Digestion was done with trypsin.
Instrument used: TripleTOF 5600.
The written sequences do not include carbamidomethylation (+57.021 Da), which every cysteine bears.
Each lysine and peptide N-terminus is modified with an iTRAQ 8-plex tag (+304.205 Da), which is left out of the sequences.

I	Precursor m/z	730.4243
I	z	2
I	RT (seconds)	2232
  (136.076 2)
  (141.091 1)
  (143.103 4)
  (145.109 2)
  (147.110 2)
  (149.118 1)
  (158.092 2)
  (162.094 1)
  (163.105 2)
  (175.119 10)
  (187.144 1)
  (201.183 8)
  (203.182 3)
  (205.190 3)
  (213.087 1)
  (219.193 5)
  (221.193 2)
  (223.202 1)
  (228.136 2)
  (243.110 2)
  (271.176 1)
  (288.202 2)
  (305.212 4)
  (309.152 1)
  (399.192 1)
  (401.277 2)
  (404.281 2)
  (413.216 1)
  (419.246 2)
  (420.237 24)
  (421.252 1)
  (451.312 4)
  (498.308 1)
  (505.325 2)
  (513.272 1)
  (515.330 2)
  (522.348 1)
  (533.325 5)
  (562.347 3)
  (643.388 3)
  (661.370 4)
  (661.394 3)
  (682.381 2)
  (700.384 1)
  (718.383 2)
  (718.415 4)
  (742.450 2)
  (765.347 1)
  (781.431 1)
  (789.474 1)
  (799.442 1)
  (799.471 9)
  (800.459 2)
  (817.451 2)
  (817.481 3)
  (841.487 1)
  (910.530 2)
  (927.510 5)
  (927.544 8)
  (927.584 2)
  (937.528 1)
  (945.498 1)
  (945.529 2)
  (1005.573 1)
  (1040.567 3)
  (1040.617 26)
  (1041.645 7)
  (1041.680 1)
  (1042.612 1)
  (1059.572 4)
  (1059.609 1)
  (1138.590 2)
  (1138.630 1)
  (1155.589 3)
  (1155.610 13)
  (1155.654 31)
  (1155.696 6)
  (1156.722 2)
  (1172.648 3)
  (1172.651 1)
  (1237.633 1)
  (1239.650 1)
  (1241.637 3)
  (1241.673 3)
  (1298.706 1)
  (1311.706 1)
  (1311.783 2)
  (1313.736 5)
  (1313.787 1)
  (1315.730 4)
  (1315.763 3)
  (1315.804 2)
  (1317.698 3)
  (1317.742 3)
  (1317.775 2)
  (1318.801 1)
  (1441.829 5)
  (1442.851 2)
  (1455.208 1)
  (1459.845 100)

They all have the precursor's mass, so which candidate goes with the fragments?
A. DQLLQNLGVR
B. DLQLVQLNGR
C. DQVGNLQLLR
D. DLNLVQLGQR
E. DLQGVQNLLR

Choose E, DLQGVQNLLR. Counting the matched b and y ions gives 5 for A, 7 for B, 6 for C, 5 for D and 16 for E.

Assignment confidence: 0.99
Annotated peaks: prec 1459.85, y9 1040.62, b1 420.24, b8-NH3 1155.61, y1 175.12, y7 799.47, y8 927.54, b2 533.33, b6-H2O 927.51, b4 718.42, cleaved tag 305.21, b7 1059.57, b3 661.39, y5 643.39, b5 817.48, b6 945.53, y2 288.20, b5-NH3 800.46, a2 505.33, y6 742.45, y4 515.33, y1-NH3 158.09, y4-NH3 498.31, a5 789.47, y2-NH3 271.18, b8 1172.65, QGVQ internal 413.22, b4-H2O 700.38